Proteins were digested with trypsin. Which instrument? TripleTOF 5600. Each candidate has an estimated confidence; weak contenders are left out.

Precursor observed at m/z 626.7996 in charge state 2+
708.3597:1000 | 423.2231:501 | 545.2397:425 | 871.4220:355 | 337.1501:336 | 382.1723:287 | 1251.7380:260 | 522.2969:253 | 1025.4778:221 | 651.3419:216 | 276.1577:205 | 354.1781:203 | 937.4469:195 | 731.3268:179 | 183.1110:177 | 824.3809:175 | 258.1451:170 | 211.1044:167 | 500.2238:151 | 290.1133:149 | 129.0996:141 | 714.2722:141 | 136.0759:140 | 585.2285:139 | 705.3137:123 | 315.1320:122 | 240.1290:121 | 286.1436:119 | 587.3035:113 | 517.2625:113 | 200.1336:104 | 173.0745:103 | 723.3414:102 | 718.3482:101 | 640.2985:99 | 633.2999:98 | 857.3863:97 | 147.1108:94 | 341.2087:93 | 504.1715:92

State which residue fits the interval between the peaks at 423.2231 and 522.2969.
With a residue mass of 99.0684, valine (V) matches the gap of 99.0738.

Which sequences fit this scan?
[Gln->pyro-Glu]-QVGNYGEVFEK (almost certain, 99%)

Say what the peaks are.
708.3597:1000 y6 | 423.2231:501 y3 | 545.2397:425 b5 | 871.4220:355 y7 | 337.1501:336 unknown | 382.1723:287 b4 | 1251.7380:260 unknown | 522.2969:253 y4 | 1025.4778:221 y9-NH3 | 651.3419:216 y5 | 276.1577:205 y2 | 354.1781:203 a4 | 937.4469:195 unknown | 731.3268:179 unknown | 183.1110:177 a2 | 824.3809:175 unknown | 258.1451:170 y2-H2O | 211.1044:167 b2 | 500.2238:151 unknown | 290.1133:149 unknown | 129.0996:141 unknown | 714.2722:141 b7-NH3 | 136.0759:140 immonium Y | 585.2285:139 b6-NH3 | 705.3137:123 unknown | 315.1320:122 unknown | 240.1290:121 unknown | 286.1436:119 unknown | 587.3035:113 unknown | 517.2625:113 unknown | 200.1336:104 unknown | 173.0745:103 unknown | 723.3414:102 unknown | 718.3482:101 unknown | 640.2985:99 unknown | 633.2999:98 unknown | 857.3863:97 unknown | 147.1108:94 y1 | 341.2087:93 unknown | 504.1715:92 unknown

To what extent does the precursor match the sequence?
Theoretical m/z = 626.7959, thus error = +6.0 ppm.

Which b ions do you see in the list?
b2, b4 and b5.

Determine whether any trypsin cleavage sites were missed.
The peptide contains none.